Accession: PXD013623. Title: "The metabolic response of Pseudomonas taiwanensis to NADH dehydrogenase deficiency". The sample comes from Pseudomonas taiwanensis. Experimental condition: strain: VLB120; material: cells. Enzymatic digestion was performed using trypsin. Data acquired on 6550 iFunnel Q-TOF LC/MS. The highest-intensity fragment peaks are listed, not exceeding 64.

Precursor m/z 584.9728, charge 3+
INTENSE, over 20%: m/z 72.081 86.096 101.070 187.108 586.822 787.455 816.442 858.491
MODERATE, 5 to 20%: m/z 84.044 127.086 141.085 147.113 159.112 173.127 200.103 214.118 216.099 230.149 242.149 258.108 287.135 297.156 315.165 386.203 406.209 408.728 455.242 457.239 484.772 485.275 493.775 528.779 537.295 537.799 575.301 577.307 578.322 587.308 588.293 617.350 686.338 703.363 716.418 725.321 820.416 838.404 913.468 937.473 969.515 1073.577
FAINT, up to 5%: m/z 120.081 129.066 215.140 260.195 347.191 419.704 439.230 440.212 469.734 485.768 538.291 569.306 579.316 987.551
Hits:
1. LSTNHGDIVLQLDAEK | 98%
Mods: none
Elemental formula: C75H125N21O27
Calculated monoisotopic mass: 1751.9054 Da
Precursor mass error: -5.0 ppm
Share of listed intensity explained: 43%
Backbone bonds with an ion: 8 of 15
Measured neutral mass: 1751.897 Da
Residues whose order the peaks leave open: S2-D7, L12-D13, A14-E15
Ion assignments: imm(V) 72.081; imm(E-H2O) 84.044; imm(L/I) 86.096; imm(Q) 101.070; y1 147.113; a2 173.127; y3 347.191; y7^2 408.728; b8^2 419.704; y5 575.301; y6-NH3 686.338; y6 703.363; b7 725.321; y7 816.442; y15^2 820.416; b8 838.404; b9 937.473